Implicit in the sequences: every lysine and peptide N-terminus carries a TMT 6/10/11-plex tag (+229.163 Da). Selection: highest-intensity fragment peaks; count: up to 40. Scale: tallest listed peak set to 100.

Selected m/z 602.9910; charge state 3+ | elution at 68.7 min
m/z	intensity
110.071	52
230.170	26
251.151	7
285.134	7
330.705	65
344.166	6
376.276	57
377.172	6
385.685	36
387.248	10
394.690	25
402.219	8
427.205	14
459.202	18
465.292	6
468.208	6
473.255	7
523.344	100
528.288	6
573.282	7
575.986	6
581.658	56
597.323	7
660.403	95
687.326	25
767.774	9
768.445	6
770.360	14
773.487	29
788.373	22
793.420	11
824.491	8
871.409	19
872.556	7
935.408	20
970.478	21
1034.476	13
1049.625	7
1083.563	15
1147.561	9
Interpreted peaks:
  376.276 y1
  523.344 y2
  660.403 y3
  330.705 y3(2+)
  773.487 y4
  387.248 y4(2+)
  872.556 y5
  402.219 b2
  573.282 b4
  687.326 b5
  788.373 b6
  935.408 b7
  1034.476 b8
  1147.561 b9
  770.360 b6-H2O
  871.409 b7-CH4SO
  970.478 b8-CH4SO
  1083.563 b9-CH4SO
  581.658 p-CH4SO(3+)
  251.151 internal IH
  285.134 internal HF
  110.071 immonium H
  230.170 whole tag
Matches:
- GDNGNTM[+15.9949]VIHFK | firm
Modifications: oxidation on M7
Elemental formula: C73[13C]8H129N19[15N]2O23S
Monoisotopic mass: 1805.9500 Da
Matched intensity: 79%
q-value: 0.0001

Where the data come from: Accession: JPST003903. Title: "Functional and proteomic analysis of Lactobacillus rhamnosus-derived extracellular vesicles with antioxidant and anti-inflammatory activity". Biological source: Lacticaseibacillus rhamnosus. Peptides were produced with trypsin as the protease. Tandem mass spectra were obtained by HCD.